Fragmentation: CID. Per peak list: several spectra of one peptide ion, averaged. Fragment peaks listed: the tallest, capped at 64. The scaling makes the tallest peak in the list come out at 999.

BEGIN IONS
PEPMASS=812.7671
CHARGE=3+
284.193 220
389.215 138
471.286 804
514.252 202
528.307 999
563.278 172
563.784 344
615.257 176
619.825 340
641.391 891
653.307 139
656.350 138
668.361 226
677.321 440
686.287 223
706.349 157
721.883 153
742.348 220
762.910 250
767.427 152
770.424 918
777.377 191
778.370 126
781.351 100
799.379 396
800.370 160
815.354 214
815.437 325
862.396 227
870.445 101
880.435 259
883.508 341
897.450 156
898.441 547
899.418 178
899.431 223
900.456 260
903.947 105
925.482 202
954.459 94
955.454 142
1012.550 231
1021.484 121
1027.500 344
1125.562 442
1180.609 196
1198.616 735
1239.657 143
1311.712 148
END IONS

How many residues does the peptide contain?
Peptide length = 23 residues.

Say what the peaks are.
  284.193 b3+
  471.286 y4+
  528.307 y5+
  641.391 y6+
  656.350 y12++
  742.348 b7+
  770.424 y7+
  781.351 b8-H2O+
  799.379 b8+
  800.370 b8+ M+1
  870.445 a9+
  880.435 b9-H2O+
  883.508 y8+
  898.441 b9+
  899.431 b9+ M+1
  1012.550 y9+
  1027.500 y19++
  1125.562 b11+
  1180.609 y11-H2O+
  1198.616 y11+
  1311.712 y12+

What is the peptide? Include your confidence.
VIAVDEDGVQVLGEELEIGPVQK
Confidence: 0.99